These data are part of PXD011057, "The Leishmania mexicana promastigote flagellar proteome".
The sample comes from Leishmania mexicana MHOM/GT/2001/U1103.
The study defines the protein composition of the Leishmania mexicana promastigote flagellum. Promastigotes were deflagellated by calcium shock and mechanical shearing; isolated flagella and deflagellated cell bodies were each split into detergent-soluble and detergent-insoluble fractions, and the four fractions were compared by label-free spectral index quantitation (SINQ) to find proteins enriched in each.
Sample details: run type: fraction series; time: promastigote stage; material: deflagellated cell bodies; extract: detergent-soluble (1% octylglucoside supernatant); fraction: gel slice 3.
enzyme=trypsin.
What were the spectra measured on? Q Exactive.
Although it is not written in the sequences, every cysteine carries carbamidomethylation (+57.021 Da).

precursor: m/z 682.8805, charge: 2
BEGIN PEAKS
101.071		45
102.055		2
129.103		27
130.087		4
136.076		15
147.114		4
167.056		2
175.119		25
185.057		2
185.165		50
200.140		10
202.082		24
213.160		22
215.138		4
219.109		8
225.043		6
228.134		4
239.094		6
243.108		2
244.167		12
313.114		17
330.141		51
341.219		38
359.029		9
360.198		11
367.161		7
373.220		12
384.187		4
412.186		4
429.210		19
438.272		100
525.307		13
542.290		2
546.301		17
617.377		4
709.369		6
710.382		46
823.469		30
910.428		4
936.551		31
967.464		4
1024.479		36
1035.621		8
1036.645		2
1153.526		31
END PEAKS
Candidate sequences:
  SNQVLIGQSPPPK, 0.99
Mods: none | Chemical formula: C60H101N17O19 | Monoisotopic mass: 1363.7460 Da | Mass error: +0.4 ppm | Intensity explained: 63% | Backbone bonds with an ion: 10 of 12 | From protein: Eukaryotic translation initiation factor 3 subunit 8 (LMXM_36_6980, E9AUD5) | Position in protein: 472-484 | Observed mass: 1363.746 Da
Fragment matches:
* 101.071 = imm(Q)
* 129.103 = y1-H2O
* 130.087 = y1-NH3
* 147.114 = y1
* 185.057 = b2-NH3
* 200.140 = internal QV-CO
* 202.082 = b2
* 228.134 = internal QV
* 243.108 = internal NQ
* 244.167 = y2
* 313.114 = b3-NH3
* 330.141 = b3
* 341.219 = y3
* 412.186 = b4-NH3
* 429.210 = b4
* 438.272 = y4
* 525.307 = y5
* 542.290 = b5
* 710.382 = y7
* 823.469 = y8
* 936.551 = y9
* 1035.621 = y10
Further peaks fit a co-eluting peptide: VLEGGSNYSVGQR (2+), giving y1 175.119, b2 213.160, y3 360.198, y5 546.301, y6 709.369, y9 967.464, y10 1024.479, y11 1153.526